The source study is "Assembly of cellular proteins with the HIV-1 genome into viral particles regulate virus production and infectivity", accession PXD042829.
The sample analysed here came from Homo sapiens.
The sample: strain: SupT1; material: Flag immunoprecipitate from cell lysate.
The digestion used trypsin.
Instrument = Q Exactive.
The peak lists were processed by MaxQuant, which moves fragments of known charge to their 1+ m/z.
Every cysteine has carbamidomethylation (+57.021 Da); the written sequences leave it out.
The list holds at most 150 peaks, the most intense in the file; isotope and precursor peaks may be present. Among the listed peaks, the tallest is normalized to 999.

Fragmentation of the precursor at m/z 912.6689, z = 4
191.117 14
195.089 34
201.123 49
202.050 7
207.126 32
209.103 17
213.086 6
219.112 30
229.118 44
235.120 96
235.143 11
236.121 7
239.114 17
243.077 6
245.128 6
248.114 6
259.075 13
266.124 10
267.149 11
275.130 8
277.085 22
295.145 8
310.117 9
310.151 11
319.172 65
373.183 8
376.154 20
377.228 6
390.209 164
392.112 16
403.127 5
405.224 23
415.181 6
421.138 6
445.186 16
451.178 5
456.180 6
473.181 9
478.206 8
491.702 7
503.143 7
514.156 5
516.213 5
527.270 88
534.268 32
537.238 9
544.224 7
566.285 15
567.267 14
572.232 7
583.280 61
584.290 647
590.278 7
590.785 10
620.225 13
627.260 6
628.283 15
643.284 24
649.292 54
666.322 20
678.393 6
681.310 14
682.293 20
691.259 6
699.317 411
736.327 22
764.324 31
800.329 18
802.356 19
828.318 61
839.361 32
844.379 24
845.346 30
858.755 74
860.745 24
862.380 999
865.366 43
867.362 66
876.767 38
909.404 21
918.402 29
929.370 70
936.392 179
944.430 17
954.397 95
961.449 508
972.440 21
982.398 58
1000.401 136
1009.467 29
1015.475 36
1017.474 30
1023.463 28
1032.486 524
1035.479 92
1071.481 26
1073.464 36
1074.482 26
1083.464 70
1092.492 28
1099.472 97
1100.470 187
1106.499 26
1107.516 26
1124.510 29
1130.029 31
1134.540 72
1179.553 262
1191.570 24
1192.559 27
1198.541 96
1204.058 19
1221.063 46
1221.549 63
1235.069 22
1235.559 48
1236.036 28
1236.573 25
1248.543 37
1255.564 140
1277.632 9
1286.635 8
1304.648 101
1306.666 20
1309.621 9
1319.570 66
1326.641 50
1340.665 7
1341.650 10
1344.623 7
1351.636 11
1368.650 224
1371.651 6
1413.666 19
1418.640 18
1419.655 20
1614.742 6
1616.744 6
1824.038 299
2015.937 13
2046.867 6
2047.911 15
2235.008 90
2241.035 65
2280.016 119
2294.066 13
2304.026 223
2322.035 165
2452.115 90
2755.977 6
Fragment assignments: int(FA-CO) = 191.117 | int(HG) = 195.089 | a2 = 201.123 | int(PH-CO) = 207.126 | int(AH) = 209.103 | int(FA) = 219.112 | b2 = 229.118 | int(PH) = 235.120 | int(PH) isotope = 236.121 | int(HT) = 239.114 | y2-NH3 = 245.128 | int(EM[Oxidation]-H2O) = 259.075 | int(GHA) = 266.124 | int(FF-CO) = 267.149 | int(EM[Oxidation]) = 277.085 | int(FF) = 295.145 | int(DGH) = 310.117 | int(AHT) = 310.151 | y3 = 319.172 | y4-NH3 = 373.183 | b3 = 376.154 | y4 = 390.209 | int(M[Oxidation]ED) = 392.112 | int(DW[Dioxidation]S-H2O) = 403.127 | int(GIPH) = 405.224 | int(GLED) = 415.181 | int(DW[Dioxidation]S) = 421.138 | b8-H2O²⁺ = 456.180 | int(YDGH) = 473.181 | b9-H2O²⁺ = 491.702 | y5 = 527.270 | int(PHGLE) = 534.268 | y6-H2O = 566.285 | y6-NH3 = 567.267 | y6 = 584.290 | y11²⁺ = 590.278 | b5 = 620.225 | b6-CH4SO = 627.260 | b12²⁺ = 628.283 | int(PHGLED) = 649.292 | y7-H2O = 681.310 | y7-NH3 = 682.293 | b6 = 691.259 | y7 = 699.317 | b7-CH4SO = 764.324 | a7 = 800.329 | b7 = 828.318 | y8-H2O = 844.379 | y8-NH3 = 845.346 | y8 = 862.380 | y15-NH3²⁺ = 865.366 | b8 = 929.370 | y9-NH3 = 944.430 | y9 = 961.449 | b9-H2O = 982.398 | b9 = 1000.401 | y18²⁺ = 1023.463 | y10 = 1032.486 | b10-CH4SO = 1035.479 | a10 = 1071.481 | y19-NH3²⁺ = 1083.464 | b10 = 1099.472 | b11-CH4SO = 1134.540 | y11 = 1179.553 | b12-CH4SO = 1191.570 | b11 = 1198.541 | b22²⁺ = 1235.069 | b12 = 1255.564 | b13-CH4SO = 1304.648 | y25-NH3²⁺ = 1351.636 | b13 = 1368.650 | y13 = 1413.666 | b20 = 2235.008 | y20 = 2280.016 | b21-H2O = 2304.026 | b21 = 2322.035
Possible peptides: {"VEM[Oxidation]EDAHTAVVGIPHGLEDW[Dioxidation]SFFAVYDGHAGSR": 0.80}